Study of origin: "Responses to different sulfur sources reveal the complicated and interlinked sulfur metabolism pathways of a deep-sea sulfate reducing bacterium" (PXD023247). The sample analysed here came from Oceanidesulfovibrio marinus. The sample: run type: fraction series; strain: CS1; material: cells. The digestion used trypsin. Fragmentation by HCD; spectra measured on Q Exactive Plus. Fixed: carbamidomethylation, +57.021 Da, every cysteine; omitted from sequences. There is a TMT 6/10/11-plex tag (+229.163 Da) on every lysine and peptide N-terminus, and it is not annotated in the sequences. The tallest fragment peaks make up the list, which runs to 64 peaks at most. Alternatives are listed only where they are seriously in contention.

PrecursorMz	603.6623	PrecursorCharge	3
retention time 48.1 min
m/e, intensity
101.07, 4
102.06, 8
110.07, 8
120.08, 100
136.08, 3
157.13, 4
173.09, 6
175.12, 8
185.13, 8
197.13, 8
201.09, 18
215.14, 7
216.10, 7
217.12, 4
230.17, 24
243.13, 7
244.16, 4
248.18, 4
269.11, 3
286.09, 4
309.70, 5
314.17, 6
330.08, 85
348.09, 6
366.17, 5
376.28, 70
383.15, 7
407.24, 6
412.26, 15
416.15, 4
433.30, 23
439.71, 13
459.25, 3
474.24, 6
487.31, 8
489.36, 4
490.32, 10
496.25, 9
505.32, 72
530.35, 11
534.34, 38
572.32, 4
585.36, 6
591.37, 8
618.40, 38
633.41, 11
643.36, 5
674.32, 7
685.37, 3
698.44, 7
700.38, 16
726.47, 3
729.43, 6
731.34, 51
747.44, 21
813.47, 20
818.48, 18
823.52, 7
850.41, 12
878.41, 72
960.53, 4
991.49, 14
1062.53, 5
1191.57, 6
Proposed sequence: EN[Deamidated]EAGFLAELEK - high, 98%
Precursor mass error: +2.3 ppm
Cleavages seen: 9 of 11
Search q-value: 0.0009
Residues whose order the peaks leave open: E1-N2, E3-A4
Matched peaks: 376.28 (y1), 505.32 (y2), 618.40 (y3), 309.70 (y3^2), 747.44 (y4), 818.48 (y5), 474.24 (b2), 674.32 (b4), 731.34 (b5), 878.41 (b6), 991.49 (b7), 1062.53 (b8), 1191.57 (b9), 487.31 (y2-H2O), 244.16 (y2-H2O^2), 729.43 (y4-H2O), 850.41 (a6), 157.13 (int. LA-CO), 173.09 (int. EA-CO), 185.13 (int. LA), 201.09 (int. EA), 215.14 (int. EL-CO), 243.13 (int. EL), 314.17 (int. LAE), 102.06 (imm(E)), 120.08 (imm(F)), 230.17 (cleaved tag)